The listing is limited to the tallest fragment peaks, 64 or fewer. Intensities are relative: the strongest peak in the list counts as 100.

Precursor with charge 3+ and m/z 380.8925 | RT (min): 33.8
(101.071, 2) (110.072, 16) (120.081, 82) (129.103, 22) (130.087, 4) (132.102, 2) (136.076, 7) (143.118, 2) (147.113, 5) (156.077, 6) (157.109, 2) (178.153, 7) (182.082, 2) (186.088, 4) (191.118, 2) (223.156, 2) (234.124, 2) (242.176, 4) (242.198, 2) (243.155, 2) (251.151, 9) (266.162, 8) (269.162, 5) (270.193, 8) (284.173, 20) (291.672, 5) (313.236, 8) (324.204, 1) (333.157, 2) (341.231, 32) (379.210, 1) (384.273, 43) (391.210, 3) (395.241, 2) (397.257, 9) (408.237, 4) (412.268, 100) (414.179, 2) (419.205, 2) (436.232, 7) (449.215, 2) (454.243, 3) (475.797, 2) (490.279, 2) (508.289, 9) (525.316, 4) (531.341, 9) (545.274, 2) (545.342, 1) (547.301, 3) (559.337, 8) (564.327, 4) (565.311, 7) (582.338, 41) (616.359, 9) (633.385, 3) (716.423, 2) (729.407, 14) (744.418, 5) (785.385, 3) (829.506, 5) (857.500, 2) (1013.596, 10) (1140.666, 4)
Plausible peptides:
#1 RLAAFGQLHK - 99%
Theoretical neutral mass: 1139.6564 Da
Intensity explained: 86%
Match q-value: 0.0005
From protein: Interleukin enhancer-binding factor 3 (ILF3, Q12906)
Protein's organism: Homo sapiens
Precursor neutral mass: 1139.656 Da
Residues the ladder does not order: R1-L2
Fragment assignments: 101.071 is immonium Q, 110.072 is immonium H, 120.081 is immonium F, 129.103 is y1-H2O+, 130.087 is y1-NH3+, 147.113 is y1+, 186.088 is int(GQ), 223.156 is int(LH-CO), 242.198 is a2+, 251.151 is int(LH), 266.162 is y2-H2O+, 270.193 is b2+, 284.173 is y2+, 291.672 is y5++, 313.236 is a3+, 324.204 is b3-NH3+, 333.157 is int(FGQ), 341.231 is b3+, 379.210 is int(QLH), 384.273 is a4+, 395.241 is b4-NH3+, 397.257 is y3+, 412.268 is b4+, 436.232 is int(GQLH), 508.289 is y4-NH3+, 525.316 is y4+, 531.341 is a5+, 559.337 is b5+, 565.311 is y5-NH3+, 582.338 is y5+, 616.359 is b6+, 716.423 is a7+, 729.407 is y6+, 744.418 is b7+, 829.506 is a8+, 857.500 is b8+, 1140.666 is prec+

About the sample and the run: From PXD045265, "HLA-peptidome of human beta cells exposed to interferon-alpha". Sample origin: Homo sapiens. Conditions of this sample: strain: ECN90 beta-cell line; material: pancreatic beta cells; treatment: interferon-alpha; fraction: odd HPLC fractions pool. The peptides were analyzed without enzymatic digestion. The instrument in this experiment was Q Exactive HF.